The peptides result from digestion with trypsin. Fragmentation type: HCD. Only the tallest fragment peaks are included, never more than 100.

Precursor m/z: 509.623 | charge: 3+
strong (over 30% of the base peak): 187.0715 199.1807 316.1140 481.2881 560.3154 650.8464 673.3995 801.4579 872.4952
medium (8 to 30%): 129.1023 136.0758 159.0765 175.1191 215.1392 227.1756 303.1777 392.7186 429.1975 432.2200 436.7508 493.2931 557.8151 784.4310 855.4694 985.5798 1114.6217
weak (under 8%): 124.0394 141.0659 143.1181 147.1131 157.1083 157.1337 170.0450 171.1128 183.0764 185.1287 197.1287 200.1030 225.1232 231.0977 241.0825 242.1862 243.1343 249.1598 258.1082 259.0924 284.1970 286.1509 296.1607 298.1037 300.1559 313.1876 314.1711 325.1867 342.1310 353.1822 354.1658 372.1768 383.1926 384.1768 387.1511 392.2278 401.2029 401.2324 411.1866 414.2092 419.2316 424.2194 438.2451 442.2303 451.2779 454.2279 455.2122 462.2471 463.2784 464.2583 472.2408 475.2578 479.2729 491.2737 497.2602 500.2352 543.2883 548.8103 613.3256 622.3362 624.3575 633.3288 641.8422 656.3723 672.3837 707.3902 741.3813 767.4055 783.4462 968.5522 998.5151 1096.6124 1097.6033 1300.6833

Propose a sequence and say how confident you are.
LIGEELAQLKEQR
Chance of being right: 0.99

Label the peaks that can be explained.
y1 +R = 175.1191; y2 +Q = 303.1777; y3 +E = 432.2200; y4 +K = 560.3154; y5 +L = 673.3995; y6 +Q = 801.4579; y6²⁺ = 401.2324; y7 +A = 872.4952; y7²⁺ = 436.7508; y8 +L = 985.5798; y8²⁺ = 493.2931; y9 +E = 1114.6217; y9²⁺ = 557.8151; y10²⁺ +E = 622.3362; y11 +G = 1300.6833; y11²⁺ = 650.8464; y12²⁺ +I = 707.3902; b2 +LI = 227.1756; b3 +G = 284.1970; y1-H2O = 157.1083; y2-NH3 = 286.1509; y3-H2O = 414.2092; y4-NH3 = 543.2883; y5-NH3 = 656.3723; y6-H2O = 783.4462; y6-NH3 = 784.4310; y6-H2O²⁺ = 392.2278; y6-NH3²⁺ = 392.7186; y7-NH3 = 855.4694; y8-NH3 = 968.5522; y9-H2O = 1096.6124; y9-NH3 = 1097.6033; y9-H2O²⁺ = 548.8103; y10-H2O²⁺ = 613.3256; y11-H2O²⁺ = 641.8422; a2 = 199.1807; internal IG-CO = 143.1181; internal LA-CO = 157.1337; internal GE-CO = 159.0765; internal IG = 171.1128; internal LA = 185.1287; internal GE = 187.0715; internal AQ = 200.1030; internal EL-CO = 215.1392; internal EL-H2O = 225.1232; internal EE-CO = 231.0977; internal EE-H2O = 241.0825; internal LK = 242.1862; internal EL = 243.1343; internal EQ = 258.1082; internal EE = 259.0924; internal ELA-H2O = 296.1607; internal GEE-H2O = 298.1037; internal IGE = 300.1559; internal LAQ = 313.1876; internal ELA = 314.1711; internal GEE = 316.1140; internal EEL-H2O = 354.1658; internal EEL = 372.1768; internal IGEE = 429.1975; internal ELAQ = 442.2303

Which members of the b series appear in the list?
b2 and b3.